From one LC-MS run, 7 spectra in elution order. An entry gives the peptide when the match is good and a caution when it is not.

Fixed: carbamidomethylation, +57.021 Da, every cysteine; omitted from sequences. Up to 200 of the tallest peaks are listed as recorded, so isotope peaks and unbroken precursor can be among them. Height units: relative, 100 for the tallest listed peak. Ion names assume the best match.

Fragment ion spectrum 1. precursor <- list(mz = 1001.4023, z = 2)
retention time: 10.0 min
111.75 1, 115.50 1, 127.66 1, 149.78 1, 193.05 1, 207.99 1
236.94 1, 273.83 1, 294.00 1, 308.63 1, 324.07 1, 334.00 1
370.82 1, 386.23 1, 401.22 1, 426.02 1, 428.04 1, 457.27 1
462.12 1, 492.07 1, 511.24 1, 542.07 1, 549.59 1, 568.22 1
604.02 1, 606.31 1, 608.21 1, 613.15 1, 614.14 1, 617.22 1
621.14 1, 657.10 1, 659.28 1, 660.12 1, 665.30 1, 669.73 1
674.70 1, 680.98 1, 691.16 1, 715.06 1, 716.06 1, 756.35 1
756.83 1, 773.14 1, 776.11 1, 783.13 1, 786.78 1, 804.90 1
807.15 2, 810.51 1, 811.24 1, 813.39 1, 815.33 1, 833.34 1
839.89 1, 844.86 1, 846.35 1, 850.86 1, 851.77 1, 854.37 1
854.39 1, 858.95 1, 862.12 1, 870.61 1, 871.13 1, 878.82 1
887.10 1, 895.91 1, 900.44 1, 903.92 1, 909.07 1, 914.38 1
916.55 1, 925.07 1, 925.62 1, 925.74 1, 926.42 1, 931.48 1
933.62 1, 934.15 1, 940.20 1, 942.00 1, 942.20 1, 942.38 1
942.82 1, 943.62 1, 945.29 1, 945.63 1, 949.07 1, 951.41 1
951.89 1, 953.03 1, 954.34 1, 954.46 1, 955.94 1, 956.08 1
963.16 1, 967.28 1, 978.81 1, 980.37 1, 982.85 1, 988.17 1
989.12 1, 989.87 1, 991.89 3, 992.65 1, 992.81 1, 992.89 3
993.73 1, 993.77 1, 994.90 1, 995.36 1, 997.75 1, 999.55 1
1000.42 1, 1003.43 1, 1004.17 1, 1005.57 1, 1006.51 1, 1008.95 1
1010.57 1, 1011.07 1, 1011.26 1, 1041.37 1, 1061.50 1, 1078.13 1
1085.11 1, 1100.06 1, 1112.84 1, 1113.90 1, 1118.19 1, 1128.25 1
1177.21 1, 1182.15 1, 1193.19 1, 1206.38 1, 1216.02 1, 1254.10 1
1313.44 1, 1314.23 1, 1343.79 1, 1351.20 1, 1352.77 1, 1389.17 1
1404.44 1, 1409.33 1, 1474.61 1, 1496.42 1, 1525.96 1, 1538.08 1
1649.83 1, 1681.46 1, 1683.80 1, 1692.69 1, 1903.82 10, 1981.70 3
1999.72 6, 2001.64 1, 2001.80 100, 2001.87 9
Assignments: y3 +PER = 401.22, y4 +S[Phospho] = 568.22, y6 +QH = 833.34, b5 = 608.21, y6-H2O = 815.33, y13-H3PO4²⁺ = 756.35, y14-H2O²⁺ = 844.86, precursor = 2001.80
Interpretation: NT[Phospho]PSQHSHSIQHS[Phospho]PER (outside chance); or NTPS[Phospho]QHSHSIQHS[Phospho]PER (outside chance); or NTPSQHS[Phospho]HSIQHS[Phospho]PER (outside chance); or NTPSQHSHS[Phospho]IQHS[Phospho]PER (outside chance)

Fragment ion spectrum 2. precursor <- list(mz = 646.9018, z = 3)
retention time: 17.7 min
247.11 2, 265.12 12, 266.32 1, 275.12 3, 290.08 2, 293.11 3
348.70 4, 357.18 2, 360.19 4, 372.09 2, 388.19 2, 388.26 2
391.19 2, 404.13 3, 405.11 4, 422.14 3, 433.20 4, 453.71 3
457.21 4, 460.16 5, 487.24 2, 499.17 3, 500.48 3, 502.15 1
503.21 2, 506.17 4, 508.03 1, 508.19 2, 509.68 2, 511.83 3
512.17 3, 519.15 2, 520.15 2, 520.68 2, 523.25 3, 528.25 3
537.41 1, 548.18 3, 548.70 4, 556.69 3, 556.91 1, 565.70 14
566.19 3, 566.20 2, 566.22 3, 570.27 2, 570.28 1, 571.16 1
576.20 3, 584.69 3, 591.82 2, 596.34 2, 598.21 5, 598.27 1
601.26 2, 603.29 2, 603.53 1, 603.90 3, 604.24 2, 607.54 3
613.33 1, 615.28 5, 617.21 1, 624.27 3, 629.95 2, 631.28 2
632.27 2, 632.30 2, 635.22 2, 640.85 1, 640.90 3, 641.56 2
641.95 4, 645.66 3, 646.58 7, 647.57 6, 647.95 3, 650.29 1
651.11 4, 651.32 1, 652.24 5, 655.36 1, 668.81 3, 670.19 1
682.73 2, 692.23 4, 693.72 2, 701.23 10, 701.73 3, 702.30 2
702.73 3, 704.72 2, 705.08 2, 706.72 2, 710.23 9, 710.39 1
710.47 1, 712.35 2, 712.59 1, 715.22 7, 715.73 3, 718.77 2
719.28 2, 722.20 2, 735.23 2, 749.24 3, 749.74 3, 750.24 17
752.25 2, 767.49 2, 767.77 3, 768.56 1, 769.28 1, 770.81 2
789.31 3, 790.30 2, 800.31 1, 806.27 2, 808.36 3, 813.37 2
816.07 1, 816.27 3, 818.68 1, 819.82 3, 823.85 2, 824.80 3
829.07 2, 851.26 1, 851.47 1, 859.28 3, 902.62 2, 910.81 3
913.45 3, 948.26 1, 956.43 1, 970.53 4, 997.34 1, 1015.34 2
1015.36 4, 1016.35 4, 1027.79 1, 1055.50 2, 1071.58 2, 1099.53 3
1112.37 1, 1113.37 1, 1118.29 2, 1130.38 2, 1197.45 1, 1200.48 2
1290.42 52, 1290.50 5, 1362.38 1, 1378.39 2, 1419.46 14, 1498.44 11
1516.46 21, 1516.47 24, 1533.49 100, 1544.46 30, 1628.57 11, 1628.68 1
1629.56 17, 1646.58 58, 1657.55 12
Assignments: y3 +EER = 433.20, y4 +H = 570.27, y7 +SDY[Phospho] = 1015.36, y7²⁺ = 508.19, y8 +D = 1130.38, y8²⁺ = 565.70, y9 +C = 1290.42, y10 +E = 1419.46, y10²⁺ = 710.23, y11 +N = 1533.49, y12 +I = 1646.58, b2 +EY = 293.11, y7-H2O = 997.34, y7-H2O²⁺ = 499.17, y8-H2O = 1112.37, y8-NH3 = 1113.37, y8-H2O²⁺ = 556.69, y10-H2O²⁺ = 701.23, y11-NH3 = 1516.47, y12-H2O = 1628.57, y12-NH3 = 1629.56, b3-H2O = 388.19, b4-NH3 = 503.21, b5-H2O = 631.28, b5-NH3 = 632.27, a2 = 265.12, precursor-H2O³⁺ = 640.90, EC internal = 290.08, INE internal = 357.18, NEC internal = 404.13, ECD internal = 405.11, NECD internal = 519.15, y8²⁺ isotope = 566.20, y10-H2O²⁺ isotope = 701.73
Interpretation: EYINECDSDY[Phospho]HEER (secure)
Mods: phosphorylation on Y10 | Error: +3.1 ppm | Residues the ladder does not order: E1-Y2, S8-Y10, E12-R14

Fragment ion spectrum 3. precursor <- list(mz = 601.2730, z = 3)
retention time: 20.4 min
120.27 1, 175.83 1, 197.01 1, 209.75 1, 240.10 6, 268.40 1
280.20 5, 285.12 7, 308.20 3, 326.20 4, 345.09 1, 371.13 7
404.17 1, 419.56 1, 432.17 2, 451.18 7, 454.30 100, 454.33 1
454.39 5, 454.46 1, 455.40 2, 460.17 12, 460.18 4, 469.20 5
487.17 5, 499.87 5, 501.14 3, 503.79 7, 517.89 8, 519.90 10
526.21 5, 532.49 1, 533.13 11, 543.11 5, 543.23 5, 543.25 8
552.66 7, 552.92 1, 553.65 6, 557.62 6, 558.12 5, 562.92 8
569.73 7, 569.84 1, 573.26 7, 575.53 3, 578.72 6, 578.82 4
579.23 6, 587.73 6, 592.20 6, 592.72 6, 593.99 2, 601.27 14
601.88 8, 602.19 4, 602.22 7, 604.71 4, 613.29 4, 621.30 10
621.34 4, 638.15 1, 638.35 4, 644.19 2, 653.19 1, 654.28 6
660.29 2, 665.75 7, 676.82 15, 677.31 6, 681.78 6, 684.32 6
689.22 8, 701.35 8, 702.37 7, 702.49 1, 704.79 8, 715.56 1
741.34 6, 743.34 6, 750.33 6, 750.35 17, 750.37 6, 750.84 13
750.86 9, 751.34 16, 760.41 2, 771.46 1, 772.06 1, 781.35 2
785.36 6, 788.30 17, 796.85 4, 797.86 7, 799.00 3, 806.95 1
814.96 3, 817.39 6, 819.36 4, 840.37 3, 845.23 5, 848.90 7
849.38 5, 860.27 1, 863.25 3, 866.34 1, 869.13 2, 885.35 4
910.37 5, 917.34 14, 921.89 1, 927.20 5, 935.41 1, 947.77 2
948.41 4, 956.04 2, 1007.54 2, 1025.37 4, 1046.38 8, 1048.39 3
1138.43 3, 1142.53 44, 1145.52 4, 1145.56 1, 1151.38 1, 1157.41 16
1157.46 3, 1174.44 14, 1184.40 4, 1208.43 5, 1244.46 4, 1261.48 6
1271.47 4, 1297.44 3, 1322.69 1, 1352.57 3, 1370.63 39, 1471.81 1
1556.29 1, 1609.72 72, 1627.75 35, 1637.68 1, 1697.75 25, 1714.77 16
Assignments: y4 = 454.30, y9 = 1142.53, y10²⁺ +V = 621.30, y11 +E = 1370.63, y12²⁺ +E = 750.35, y13 +Q = 1627.75, y13³⁺ = 543.25, y14 +S = 1714.77, b4 = 432.17, b6 +EV = 660.29, y6-H2O = 638.35, y11-H2O²⁺ = 676.82, y11-NH3²⁺ = 677.31, y12-H2O²⁺ = 741.34, y13-H2O = 1609.72, y14-NH3 = 1697.75, y14-H2O²⁺ = 848.90, y14-NH3²⁺ = 849.38, b3-H2O = 285.12, b11-H2O²⁺ = 665.75, b14-H2O = 1637.68, b14-H2O²⁺ = 819.36, RSY[Phospho] internal = 487.17, SY[Phospho]SD internal = 533.13, y12²⁺ isotope = 750.86
Interpretation: SSQEEVRSY[Phospho]SDPPLK (favoured); or SSQEEVRSYS[Phospho]DPPLK (outside chance)

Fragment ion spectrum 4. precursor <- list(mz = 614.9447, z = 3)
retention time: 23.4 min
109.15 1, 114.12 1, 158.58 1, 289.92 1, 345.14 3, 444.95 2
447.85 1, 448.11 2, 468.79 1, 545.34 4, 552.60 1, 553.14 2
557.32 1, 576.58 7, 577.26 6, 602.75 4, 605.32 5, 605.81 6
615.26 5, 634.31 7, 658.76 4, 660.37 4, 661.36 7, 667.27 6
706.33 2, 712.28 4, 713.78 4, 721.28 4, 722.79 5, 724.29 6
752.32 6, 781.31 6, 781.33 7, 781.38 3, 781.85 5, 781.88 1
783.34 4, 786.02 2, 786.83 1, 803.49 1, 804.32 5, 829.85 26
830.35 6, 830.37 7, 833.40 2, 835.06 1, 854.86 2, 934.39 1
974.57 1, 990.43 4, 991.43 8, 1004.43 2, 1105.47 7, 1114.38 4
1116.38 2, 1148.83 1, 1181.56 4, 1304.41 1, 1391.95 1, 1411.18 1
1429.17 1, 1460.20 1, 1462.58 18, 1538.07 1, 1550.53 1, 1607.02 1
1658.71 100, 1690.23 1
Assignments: y4 = 545.34, y5 +D = 660.37, y7 +SY[Phospho] = 990.43, y10²⁺ +NDN = 667.27, y11 +E = 1462.58, y12²⁺ +V = 781.33, y13 +P = 1658.71, y13²⁺ = 829.85, y10-NH3²⁺ = 658.76, y11-H2O²⁺ = 722.79, y13²⁺ isotope = 830.35
Interpretation: IAPVENDNSY[Phospho]DELKR (probable)
Mods: phosphorylation on Y10 | Error: -4.0 ppm | Residues the ladder does not order: I1-A2, N6-N8, S9-Y10, E12-R15

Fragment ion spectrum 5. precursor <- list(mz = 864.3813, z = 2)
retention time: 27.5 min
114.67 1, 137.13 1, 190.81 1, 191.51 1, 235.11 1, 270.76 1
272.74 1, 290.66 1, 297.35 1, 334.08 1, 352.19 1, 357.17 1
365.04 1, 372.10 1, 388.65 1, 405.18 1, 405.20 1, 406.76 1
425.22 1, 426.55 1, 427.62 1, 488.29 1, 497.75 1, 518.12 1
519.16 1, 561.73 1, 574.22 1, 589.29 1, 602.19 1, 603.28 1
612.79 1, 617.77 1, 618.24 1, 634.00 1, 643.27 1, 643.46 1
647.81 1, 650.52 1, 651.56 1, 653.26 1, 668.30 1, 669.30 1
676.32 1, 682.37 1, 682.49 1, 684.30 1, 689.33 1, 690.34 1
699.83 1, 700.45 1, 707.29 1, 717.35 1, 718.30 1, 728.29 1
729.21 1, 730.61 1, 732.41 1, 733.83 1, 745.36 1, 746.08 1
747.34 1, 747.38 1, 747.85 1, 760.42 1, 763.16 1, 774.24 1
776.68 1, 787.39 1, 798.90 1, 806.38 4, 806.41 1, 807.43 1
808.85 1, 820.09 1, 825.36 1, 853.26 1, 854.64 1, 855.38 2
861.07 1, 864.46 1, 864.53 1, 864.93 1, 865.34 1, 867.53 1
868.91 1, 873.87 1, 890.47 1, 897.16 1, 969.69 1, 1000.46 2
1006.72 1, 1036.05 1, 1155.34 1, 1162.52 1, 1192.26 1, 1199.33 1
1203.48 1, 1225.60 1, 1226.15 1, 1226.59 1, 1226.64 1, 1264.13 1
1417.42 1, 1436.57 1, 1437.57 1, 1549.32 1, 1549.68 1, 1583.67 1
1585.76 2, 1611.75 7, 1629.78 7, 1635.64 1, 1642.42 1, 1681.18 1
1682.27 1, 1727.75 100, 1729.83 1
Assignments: y3 +MFK = 425.22, y8 = 1000.46, y10 +PK = 1225.60, y12²⁺ +TS[Phospho] = 747.34, b2 +YA = 235.11, b6 = 728.29, b7 +P = 825.36, y11-H3PO4²⁺ = 647.81, b4-H3PO4 = 405.18, b10-H2O²⁺ = 561.73, b11-H3PO4²⁺ = 603.28, b11-H2O²⁺ = 643.27, precursor-H2O²⁺ = 855.38, precursor = 1727.75
Interpretation: YATS[Phospho]PKPNNSYMFK (probable)
Mods: phosphorylation on S4 | Error: +3.1 ppm | Residues the ladder does not order: Y1-A2, T3-S4, P5-K6, N8-Y11, M12-K14

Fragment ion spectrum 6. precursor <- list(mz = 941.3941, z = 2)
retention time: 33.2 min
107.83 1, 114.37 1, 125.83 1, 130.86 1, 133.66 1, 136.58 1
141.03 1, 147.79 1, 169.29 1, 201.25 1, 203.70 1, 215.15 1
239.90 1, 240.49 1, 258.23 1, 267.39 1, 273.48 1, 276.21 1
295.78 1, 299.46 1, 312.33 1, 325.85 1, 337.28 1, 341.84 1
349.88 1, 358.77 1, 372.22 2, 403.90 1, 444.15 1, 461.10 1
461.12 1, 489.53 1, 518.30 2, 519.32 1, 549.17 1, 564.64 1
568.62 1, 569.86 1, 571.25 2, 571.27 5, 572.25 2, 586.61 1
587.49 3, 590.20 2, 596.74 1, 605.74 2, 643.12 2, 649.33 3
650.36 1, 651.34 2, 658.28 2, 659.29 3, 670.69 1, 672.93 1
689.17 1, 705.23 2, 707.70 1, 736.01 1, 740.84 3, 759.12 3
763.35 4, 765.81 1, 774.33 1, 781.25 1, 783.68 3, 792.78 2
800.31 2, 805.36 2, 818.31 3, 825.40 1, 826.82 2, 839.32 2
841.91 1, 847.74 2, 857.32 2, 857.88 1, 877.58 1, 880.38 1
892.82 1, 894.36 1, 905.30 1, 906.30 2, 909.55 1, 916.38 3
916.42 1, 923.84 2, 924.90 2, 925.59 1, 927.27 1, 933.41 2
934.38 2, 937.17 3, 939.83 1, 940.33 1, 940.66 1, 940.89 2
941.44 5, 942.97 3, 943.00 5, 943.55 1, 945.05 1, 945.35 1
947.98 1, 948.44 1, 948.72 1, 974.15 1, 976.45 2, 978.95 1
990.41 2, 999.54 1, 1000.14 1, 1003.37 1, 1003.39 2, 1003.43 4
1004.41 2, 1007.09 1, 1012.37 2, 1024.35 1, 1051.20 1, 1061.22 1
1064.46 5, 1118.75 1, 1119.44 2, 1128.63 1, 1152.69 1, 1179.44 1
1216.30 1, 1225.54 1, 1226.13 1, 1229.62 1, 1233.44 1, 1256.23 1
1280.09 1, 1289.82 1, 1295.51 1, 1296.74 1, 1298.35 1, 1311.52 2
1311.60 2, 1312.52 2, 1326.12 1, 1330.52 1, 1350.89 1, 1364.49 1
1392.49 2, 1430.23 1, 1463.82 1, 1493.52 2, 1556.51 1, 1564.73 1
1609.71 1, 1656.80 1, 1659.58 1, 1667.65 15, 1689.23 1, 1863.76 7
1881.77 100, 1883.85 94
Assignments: y4 = 518.30, y5 +M = 649.33, y9 = 1064.46, y11 +SC = 1311.52, y13 +LY[Phospho] = 1667.65, b4 = 571.25, b5 +S = 658.28, b6 +C = 818.31, b8 +GQ = 1003.39, b10 +DD = 1233.44, b11 +M = 1364.49, b12 +E = 1493.52, y3-NH3 = 372.22, y8-NH3 = 990.41, b6-H2O = 800.31, b7-H2O = 857.32, precursor = 1881.77, y11 isotope = 1312.52
Interpretation: TILY[Phospho]SCGQDDMEITR (probable)
Mods: phosphorylation on Y4 | Error: +2.7 ppm | Residues the ladder does not order: T1-I2, L3-Y4, G7-Q8, I13-R15

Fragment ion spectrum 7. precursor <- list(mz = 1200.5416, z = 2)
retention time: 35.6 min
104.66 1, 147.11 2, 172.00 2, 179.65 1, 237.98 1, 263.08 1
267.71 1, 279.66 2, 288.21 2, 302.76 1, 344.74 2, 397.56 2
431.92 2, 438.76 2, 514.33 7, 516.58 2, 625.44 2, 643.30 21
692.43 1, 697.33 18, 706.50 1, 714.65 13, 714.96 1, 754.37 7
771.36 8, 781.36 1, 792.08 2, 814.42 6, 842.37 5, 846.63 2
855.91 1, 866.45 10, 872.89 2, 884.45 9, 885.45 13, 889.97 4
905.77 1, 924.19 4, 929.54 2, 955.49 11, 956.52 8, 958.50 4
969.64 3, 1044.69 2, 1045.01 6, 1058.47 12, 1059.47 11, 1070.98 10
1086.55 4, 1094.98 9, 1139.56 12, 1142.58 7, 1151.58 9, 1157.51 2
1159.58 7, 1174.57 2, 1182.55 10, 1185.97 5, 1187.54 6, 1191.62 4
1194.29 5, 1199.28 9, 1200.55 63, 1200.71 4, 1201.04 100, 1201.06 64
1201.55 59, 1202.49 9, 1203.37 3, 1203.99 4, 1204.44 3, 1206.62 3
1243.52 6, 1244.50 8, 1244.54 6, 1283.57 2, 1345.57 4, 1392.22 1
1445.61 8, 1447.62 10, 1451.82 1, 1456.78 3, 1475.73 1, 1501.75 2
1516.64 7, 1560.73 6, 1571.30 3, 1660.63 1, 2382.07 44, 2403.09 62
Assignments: y11 = 1243.52, y13 +TT = 1445.61, y14 +A = 1516.64, y21²⁺ = 1058.47, b8 = 643.30, b10 +AG = 771.36, b11 +I = 884.45, b12 +A = 955.49, y22-H3PO4²⁺ = 1045.01, b11-H2O = 866.45, b14-H2O = 1139.56, precursor²⁺ = 1200.55, precursor²⁺ isotope = 1201.04, precursor²⁺ 2nd isotope = 1201.55
Interpretation: AAAASAAEAGIATTGTEDS[Phospho]DDALLK (favoured); or AAAASAAEAGIATTGT[Phospho]EDSDDALLK (outside chance)

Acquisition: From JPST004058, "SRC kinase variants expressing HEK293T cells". Sample: Homo sapiens. Conditions of this sample: strain: HEK293T; material: cell lysate; extract: TiO2 phosphopeptide enrichment. Digestion of the proteins employed trypsin.